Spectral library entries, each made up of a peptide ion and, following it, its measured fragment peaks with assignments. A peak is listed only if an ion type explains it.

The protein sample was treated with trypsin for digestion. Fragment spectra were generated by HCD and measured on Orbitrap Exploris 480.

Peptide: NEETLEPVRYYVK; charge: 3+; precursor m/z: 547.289
136.076 [100] = imm. Y
924.537 [83] = y(7)
462.771 [82] = y(7)²⁺
129.103 [74] = y(1)-H2O
216.099 [63] = a(2)
634.359 [58] = y(10)²⁺
698.879 [51] = y(11)²⁺
583.837 [48] = y(9)²⁺
102.056 [46] = imm. E
147.114 [46] = y(1)
527.294 [45] = y(8)²⁺
244.094 [42] = b(2)
689.871 [34] = y(11)-H2O²⁺
130.087 [26] = y(1)-NH3
187.145 [25] = TL-CO internal
518.286 [25] = y(8)-H2O²⁺
215.140 [21] = TL internal
1053.577 [19] = y(8)
226.084 [17] = b(2)-H2O
326.171 [16] = EPV internal
246.183 [16] = y(2)
Confidence in the match: 99%

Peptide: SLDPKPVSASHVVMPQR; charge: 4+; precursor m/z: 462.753
173.130 [100] = a(2)
654.353 [83] = y(12)²⁺
630.343 [44] = y(5)
226.156 [28] = PK internal
201.124 [23] = b(2)
729.410 [21] = y(6)
110.072 [19] = imm. H
531.271 [18] = y(4)
400.231 [17] = y(3)
556.291 [16] = y(10)²⁺
175.120 [13] = y(1)
237.138 [12] = HV internal
1111.582 [11] = y(10)
605.829 [10] = y(11)²⁺
169.135 [10] = PV-CO internal
511.624 [10] = y(14)³⁺
645.844 [9] = y(12)-NH3²⁺
866.480 [9] = y(7)
229.121 [9] = LD internal
433.740 [8] = y(7)²⁺
197.130 [7] = PV internal
953.497 [6] = y(8)
718.401 [6] = y(13)²⁺
579.294 [6] = PVSASH internal
316.153 [5] = b(3)
Confidence in the match: 99%

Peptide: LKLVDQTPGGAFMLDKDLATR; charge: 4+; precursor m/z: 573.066
746.390 [100] = y(14)²⁺
497.928 [49] = y(14)³⁺
697.863 [40] = y(13)²⁺
818.443 [21] = y(7)
931.528 [19] = y(8)
669.349 [16] = y(12)²⁺
575.319 [16] = y(5)
1062.569 [13] = y(9)
460.289 [13] = y(4)
703.417 [13] = y(6)
283.142 [11] = PGGA internal
697.430 [11] = b(6)
430.211 [11] = PGGAF internal
798.480 [9] = b(7)
120.081 [8] = imm. F
605.318 [8] = y(10)²⁺
1209.640 [8] = y(10)
242.188 [7] = b(2)
561.254 [7] = PGGAFM internal
212.104 [6] = PGG internal
531.787 [6] = y(9)²⁺
155.083 [6] = PG internal
175.120 [5] = y(1)
244.094 [5] = DQ internal
454.342 [4] = b(4)
101.072 [4] = imm. Q
780.464 [4] = b(7)-H2O
796.915 [4] = y(15)²⁺
347.208 [4] = y(3)
352.211 [4] = y(6)²⁺
Confidence in the match: 99%

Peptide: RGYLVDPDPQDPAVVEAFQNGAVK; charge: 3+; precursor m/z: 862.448
916.460 [100] = b(8)
1062.564 [67] = y(10)
704.378 [67] = b(6)
1256.594 [67] = b(11)
963.489 [46] = y(9)
341.148 [46] = DPQ internal
834.456 [36] = y(8)
763.414 [34] = y(7)
1329.723 [28] = y(13)
589.349 [23] = b(5)
169.099 [23] = PA internal
1141.566 [21] = b(10)
268.168 [20] = PAV internal
712.848 [19] = b(13)²⁺
616.351 [18] = y(6)
129.103 [18] = y(1)-H2O
226.120 [17] = PQ internal
1161.645 [15] = y(11)
628.803 [14] = b(11)²⁺
762.388 [14] = b(14)²⁺
141.103 [14] = PA-CO internal
488.287 [14] = y(5)
147.114 [14] = y(1)
677.321 [13] = b(12)²⁺
136.076 [11] = imm. Y
1232.657 [10] = y(12)
284.126 [10] = DPA internal
665.363 [10] = y(13)²⁺
120.082 [10] = imm. F
1424.669 [9] = b(13)
Confidence in the match: 99%